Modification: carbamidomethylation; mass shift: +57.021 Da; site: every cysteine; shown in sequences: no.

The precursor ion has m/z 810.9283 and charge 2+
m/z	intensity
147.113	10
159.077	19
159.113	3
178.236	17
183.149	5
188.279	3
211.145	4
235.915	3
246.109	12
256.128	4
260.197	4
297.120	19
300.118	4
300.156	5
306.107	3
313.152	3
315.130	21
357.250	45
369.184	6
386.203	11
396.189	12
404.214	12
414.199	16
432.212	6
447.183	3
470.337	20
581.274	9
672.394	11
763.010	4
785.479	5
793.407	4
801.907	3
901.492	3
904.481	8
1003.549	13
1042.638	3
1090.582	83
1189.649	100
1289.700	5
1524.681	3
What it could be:
#1 TGSSVVSW(+31.99)LSDIPLK (45%)
#2 TGSSVVSW(+31.99)LSDLPLK (45%)
These differ only by I and L, which have the same mass.
Neutral mass: 1619.842 Da
Fragment matches, taking the likeliest candidate:
- 147.113: y_1
- 159.077: b_2
- 183.149: IP-CO internal
- 211.145: IP internal
- 246.109: b_3
- 260.197: y_2
- 306.107: SW(+31.99) internal
- 315.130: b_4-H2O
- 357.250: y_3
- 404.214: a_5
- 414.199: b_5-H2O
- 432.212: b_5
- 470.337: y_4
- 672.394: y_6
- 785.479: y_7
- 1003.549: y_8
- 1090.582: y_9
- 1189.649: y_10

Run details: Species in the dataset: Spodoptera frugiperda and Trichoplusia ni. Sample details: strain: High Five; material: cells; extract: tryptic peptides, high pH reversed-phase prefractionated; method: MaxQuant Andromeda peak list, HCD FTMS. Enzyme: trypsin. Fragment peaks have been charge-reduced to 1+ wherever their charge could be determined.